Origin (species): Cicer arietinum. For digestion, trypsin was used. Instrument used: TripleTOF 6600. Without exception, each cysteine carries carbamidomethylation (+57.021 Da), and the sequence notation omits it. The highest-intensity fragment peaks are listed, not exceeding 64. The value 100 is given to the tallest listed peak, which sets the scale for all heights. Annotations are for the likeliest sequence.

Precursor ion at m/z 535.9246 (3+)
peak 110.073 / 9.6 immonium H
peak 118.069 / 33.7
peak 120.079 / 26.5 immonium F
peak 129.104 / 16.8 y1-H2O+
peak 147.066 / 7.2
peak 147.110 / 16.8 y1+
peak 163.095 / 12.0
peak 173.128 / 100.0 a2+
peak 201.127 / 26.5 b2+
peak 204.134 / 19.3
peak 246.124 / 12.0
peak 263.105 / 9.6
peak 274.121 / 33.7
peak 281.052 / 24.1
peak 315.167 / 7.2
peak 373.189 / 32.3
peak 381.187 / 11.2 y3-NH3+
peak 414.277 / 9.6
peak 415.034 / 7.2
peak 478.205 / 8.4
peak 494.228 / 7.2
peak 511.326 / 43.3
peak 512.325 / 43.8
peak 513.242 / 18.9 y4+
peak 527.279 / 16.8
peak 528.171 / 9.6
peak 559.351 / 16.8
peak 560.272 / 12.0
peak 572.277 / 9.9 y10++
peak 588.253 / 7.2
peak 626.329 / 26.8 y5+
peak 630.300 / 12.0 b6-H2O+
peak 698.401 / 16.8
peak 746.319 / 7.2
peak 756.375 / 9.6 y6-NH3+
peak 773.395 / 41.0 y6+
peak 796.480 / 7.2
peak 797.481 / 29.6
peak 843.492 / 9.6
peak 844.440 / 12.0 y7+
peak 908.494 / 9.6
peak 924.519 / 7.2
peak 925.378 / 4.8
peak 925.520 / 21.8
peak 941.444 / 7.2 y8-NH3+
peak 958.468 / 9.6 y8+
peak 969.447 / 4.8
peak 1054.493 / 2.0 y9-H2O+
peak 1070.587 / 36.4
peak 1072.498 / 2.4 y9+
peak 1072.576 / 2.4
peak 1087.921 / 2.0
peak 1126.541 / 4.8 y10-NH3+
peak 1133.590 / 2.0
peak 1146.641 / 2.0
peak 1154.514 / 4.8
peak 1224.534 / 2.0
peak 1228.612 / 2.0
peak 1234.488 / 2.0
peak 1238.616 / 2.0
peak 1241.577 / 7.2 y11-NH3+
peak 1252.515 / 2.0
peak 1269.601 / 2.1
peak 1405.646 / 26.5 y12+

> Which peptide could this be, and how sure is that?
SLFDANNAFLDNHK
How sure: 0.99

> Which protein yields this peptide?
N-terminal acetyltransferase A complex auxiliary subunit NAA15-like (LOC101494830, A0A1S2YMC2), residues 750 to 763.

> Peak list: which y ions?
y1, y4, y5, y6, y7, y8, y9, y10 and y12.

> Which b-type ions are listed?
b2.

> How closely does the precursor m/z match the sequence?
Calc. m/z 535.9267, error -3.9 ppm.